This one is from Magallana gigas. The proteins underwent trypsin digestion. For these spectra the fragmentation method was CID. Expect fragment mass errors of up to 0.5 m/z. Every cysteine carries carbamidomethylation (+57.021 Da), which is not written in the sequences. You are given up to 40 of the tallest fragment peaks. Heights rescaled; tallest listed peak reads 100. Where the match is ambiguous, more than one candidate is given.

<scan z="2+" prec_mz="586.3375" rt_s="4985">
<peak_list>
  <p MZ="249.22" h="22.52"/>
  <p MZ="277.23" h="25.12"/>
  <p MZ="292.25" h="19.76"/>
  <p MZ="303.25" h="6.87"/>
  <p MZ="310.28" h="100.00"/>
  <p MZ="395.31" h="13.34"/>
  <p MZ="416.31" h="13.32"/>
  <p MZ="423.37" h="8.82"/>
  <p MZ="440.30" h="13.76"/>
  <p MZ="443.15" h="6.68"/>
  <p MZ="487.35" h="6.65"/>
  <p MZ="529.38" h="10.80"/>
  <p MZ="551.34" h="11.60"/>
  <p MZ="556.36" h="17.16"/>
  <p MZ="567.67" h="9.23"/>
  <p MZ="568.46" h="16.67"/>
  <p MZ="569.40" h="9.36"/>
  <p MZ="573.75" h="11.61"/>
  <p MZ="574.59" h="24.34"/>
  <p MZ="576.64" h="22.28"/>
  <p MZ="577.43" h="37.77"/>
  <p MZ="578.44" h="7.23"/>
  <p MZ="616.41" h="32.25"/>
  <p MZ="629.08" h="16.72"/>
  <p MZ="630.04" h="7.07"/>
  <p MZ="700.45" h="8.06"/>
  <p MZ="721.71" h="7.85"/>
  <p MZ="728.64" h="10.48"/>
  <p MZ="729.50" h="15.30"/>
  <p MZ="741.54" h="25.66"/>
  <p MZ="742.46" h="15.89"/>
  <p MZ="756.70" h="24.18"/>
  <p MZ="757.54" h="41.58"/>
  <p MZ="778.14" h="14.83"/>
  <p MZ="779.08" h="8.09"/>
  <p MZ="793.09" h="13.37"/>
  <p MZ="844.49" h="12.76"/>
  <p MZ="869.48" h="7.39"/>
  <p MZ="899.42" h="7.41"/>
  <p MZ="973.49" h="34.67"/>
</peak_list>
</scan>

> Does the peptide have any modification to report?
Nope.

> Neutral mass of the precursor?
Taking the proton mass 1.00728 off the m/z and then multiplying by 2 gives 1170.660 Da.

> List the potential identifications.
VVEDISLLQR
Certainty: high, 99%

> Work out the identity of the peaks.
303.25	y2
310.28	b3-H2O
416.31	y3
443.15	b4
487.35	y8(2+)
529.38	y4
556.36	b5
577.43	parent-H2O(2+)
616.41	y5
729.50	y6
844.49	y7
869.48	b8
973.49	y8